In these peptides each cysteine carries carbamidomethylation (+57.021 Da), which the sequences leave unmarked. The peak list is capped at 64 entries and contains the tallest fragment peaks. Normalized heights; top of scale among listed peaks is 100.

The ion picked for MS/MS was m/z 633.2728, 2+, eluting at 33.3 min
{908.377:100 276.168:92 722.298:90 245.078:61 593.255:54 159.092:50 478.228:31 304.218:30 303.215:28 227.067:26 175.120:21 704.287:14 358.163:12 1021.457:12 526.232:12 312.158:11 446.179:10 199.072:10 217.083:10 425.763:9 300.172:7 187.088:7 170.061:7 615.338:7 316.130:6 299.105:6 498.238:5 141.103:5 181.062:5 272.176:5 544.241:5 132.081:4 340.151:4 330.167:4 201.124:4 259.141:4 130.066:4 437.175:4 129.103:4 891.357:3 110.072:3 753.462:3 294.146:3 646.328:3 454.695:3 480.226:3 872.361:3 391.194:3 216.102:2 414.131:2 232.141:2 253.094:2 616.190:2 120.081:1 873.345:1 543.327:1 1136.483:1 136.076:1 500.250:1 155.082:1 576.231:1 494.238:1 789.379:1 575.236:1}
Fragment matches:
  175.120 y1 +R
  276.168 y2 +T
  391.194 y3 +D
  478.228 y4 +S
  593.255 y5 +D
  722.298 y6 +E
  908.377 y7 +W
  454.695 y7++
  1021.457 y8 +I
  1136.483 y9 +D
  245.078 b2 +ED
  358.163 b3 +I
  544.241 b4 +W
  259.141 y2-NH3
  576.231 y5-NH3
  704.287 y6-H2O
  891.357 y7-NH3
  446.179 y7-NH3++
  227.067 b2-H2O
  340.151 b3-H2O
  526.232 b4-H2O
  217.083 a2
  330.167 a3
  272.176 int IW-CO
  300.172 int IW
  316.130 int WE
  159.092 immonium W
Suggested sequence: EDIWEDSDTR
How sure: almost certain
Modified residues: none; Molecular formula: C52H76N14O23; Theoretical neutral mass: 1264.5208 Da; Precursor mass error: +8.1 ppm; Cleavages seen: 9 of 9; Protein match: Serine/threonine-protein phosphatase 6 regulatory subunit 2 (PPP6R2, O75170); Residues: 636-645; Species: Homo sapiens; Neutral mass: 1264.531 Da

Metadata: Taxonomy: Homo sapiens. Fragment ions were generated by HCD.